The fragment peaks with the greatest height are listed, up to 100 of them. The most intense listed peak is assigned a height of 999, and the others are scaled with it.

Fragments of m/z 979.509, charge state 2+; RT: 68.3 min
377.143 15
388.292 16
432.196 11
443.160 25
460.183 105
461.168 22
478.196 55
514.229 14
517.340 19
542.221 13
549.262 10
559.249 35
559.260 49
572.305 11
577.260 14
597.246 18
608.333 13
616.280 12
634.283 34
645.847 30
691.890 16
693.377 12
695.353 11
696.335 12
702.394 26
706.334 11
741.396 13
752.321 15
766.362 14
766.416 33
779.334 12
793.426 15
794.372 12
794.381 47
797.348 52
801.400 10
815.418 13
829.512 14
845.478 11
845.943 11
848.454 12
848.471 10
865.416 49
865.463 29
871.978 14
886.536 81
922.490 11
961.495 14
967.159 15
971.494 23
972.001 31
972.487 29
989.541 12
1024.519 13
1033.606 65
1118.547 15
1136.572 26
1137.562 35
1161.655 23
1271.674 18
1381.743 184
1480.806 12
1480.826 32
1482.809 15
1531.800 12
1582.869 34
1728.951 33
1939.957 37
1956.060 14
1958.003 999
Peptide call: DNFTVGYQFGAQLEIKK, probability 0.99
Chemical formula: C90H136N22O27; Calculated mass: 1956.9945 Da; Intensity explained: 65%; Precursor neutral mass: 1957.003 Da; Stretches of unproven order: D1-N2, A11-L13, I15-K17
Peak assignments: y3 +IKK = 388.292, y4 +E = 517.340, y7 +AQL = 829.512, y8 +G = 886.536, y9 +F = 1033.606, y10 +Q = 1161.655, y12 +GY = 1381.743, y13 +V = 1480.806, y15 +FT = 1728.951, b3 +DNF = 377.143, b4 +T = 478.196, b5 +V = 577.260, b6 +G = 634.283, b7 +Y = 797.348, b4-H2O = 460.183, b4-NH3 = 461.168, b5-H2O = 559.249, b6-H2O = 616.280, b7-H2O = 779.334, p = 1958.003

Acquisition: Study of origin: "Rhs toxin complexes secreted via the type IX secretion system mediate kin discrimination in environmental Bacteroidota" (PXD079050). The sample was obtained from Chryseobacterium nematophagum. Sample conditions: material: culture supernatant (secreted proteins); genotype: wild type; time: overnight culture; extract: TCA precipitation. Cleavage enzyme: trypsin. Instrument used: timsTOF HT.